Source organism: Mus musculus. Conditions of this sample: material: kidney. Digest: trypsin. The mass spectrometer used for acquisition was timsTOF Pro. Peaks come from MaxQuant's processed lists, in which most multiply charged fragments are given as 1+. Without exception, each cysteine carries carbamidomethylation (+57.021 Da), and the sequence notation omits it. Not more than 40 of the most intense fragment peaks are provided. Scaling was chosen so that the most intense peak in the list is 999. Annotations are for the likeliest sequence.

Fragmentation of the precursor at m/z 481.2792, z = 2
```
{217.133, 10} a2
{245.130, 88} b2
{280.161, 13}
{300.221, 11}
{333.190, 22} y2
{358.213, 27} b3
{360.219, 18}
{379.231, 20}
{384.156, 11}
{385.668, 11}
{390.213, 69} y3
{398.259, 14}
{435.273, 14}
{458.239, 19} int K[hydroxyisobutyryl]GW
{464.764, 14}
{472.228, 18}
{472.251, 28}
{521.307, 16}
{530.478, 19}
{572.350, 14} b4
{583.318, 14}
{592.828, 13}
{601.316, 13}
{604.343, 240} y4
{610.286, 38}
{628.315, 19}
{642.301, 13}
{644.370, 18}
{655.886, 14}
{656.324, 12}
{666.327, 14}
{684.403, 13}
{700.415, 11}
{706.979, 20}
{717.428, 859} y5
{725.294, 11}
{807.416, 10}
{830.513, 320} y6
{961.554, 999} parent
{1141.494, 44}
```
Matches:
1. MLLK[hydroxyisobutyryl]GWK - 0.90
PTMs: hydroxyisobutyrylation on K4 | Chemical formula: C46H76N10O10S | Precursor error: -2.9 ppm | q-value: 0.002 | Protein: FAS-associated factor 1 (Faf1, P54731) | Observed mass: 960.544 Da